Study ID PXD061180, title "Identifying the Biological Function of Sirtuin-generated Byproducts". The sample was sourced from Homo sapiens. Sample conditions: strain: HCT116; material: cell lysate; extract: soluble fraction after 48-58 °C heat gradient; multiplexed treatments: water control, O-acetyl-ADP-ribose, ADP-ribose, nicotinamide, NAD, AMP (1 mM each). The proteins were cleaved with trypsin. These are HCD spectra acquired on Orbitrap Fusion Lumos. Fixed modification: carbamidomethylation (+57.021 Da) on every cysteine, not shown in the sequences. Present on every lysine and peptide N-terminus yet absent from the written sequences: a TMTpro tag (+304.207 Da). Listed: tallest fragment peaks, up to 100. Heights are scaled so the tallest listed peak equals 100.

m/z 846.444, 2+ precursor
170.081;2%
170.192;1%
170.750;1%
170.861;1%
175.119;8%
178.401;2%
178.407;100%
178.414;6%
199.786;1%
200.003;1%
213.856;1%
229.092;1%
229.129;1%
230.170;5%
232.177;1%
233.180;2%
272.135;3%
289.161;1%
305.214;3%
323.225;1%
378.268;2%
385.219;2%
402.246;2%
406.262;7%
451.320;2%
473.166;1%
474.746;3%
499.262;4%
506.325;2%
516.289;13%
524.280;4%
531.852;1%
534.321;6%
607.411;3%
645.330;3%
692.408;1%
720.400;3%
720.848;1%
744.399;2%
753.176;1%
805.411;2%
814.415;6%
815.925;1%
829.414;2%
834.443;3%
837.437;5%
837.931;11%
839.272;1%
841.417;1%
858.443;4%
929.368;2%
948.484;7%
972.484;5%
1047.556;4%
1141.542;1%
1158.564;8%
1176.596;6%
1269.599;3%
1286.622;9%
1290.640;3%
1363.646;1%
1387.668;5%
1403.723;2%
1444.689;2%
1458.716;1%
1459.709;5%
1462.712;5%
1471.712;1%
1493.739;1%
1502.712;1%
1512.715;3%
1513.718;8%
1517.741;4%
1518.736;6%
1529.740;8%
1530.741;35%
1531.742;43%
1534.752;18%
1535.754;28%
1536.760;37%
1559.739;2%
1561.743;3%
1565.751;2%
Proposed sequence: TQWNNVENLNR (confidence 99%)
Theoretical neutral mass: 1690.8712 Da | Organism: Homo sapiens
Identified fragments: y1 = 175.119 | y2-NH3 = 272.135 | y2 = 289.161 | whole tag = 305.214 | a1 = 378.268 | y3-NH3 = 385.219 | y3 = 402.246 | b1 = 406.262 | y4-NH3 = 499.262 | a2 = 506.325 | y4 = 516.289 | b2 = 534.321 | y5 = 645.330 | a3 = 692.408 | b3 = 720.400 | y6 = 744.399 | b4 = 834.443 | parent-H2O++ = 837.437 | parent-NH3++ = 837.931 | y7-NH3 = 841.417 | y7 = 858.443 | b5 = 948.484 | y8 = 972.484 | b6 = 1047.556 | y9-NH3 = 1141.542 | y9 = 1158.564 | b7 = 1176.596 | y10-NH3 = 1269.599 | y10 = 1286.622 | b8 = 1290.640 | b9 = 1403.723